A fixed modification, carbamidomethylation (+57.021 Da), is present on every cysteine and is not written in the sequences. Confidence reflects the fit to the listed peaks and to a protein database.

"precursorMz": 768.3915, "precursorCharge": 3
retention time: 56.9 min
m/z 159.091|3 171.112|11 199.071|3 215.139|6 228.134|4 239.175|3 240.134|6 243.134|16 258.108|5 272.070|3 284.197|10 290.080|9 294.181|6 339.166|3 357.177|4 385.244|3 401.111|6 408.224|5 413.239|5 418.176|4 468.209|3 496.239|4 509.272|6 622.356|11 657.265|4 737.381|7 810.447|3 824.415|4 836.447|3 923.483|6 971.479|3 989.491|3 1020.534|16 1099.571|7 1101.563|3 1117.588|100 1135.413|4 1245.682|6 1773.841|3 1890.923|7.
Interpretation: GLLEVQECEKPPSVDLTNFK (99%)
Intensity explained: 85%
Cleavages seen: 13 of 19
Measured neutral mass: 2302.153 Da
Marked peaks:
ion	m/z
b2	171.112
internal-LT	215.139
internal-VQ	228.134
internal-LE	243.134
internal-QE	258.108
internal-EC-H2O	272.070
b3	284.197
internal-EC	290.080
y2	294.181
internal-EVQ-H2O	339.166
internal-EVQ	357.177
a4	385.244
y3	408.224
b4	413.239
internal-CEK	418.176
internal-PPSVD	496.239
y4	509.272
y5	622.356
y6	737.381
y7	836.447
y8	923.483
y9	1020.534
y10-H2O	1099.571
y10	1117.588
y11	1245.682
y15-H2O	1773.841
y16	1890.923

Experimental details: Sample origin: Schistosoma mansoni. The sample: material: esophageal fragment; time: adult, 45 days after mouse infection. Cleavage enzyme: trypsin.